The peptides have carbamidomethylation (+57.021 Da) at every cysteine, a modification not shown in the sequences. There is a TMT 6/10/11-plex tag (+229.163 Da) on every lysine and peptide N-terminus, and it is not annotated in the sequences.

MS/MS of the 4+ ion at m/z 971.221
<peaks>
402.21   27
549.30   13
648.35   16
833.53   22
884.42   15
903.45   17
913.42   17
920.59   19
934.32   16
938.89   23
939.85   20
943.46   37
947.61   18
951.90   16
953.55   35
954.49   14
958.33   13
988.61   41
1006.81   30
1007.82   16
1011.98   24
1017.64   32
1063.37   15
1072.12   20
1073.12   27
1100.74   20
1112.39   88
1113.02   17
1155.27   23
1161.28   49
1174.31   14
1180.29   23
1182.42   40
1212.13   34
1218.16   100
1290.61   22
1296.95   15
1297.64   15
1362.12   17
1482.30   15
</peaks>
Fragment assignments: y4 402.21 | y5 549.30 | y6 648.35 | y8 833.53 | y9 920.59 | y13 1290.61 | b15(2+) 1072.12 | b16(2+) 1100.74 | b17(2+) 1182.42 | b19(2+) 1296.95 | y9-NH3 903.45
Peptide call: LGTDKCDNSSMSLQM[Oxidation]GYTQGANQSGQVFGLGR (0.45); or LGTDKCDNSSM[Oxidation]SLQMGYTQGANQSGQVFGLGR (0.45)
Species: Homo sapiens | Observed mass: 3880.855 Da

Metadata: The analysed material came from Homo sapiens. Sample details: fraction: 17. Cleavage enzyme: trypsin. Acquired on Orbitrap Fusion Lumos with CID. The fragment scans are low resolution (about ±0.5 m/z).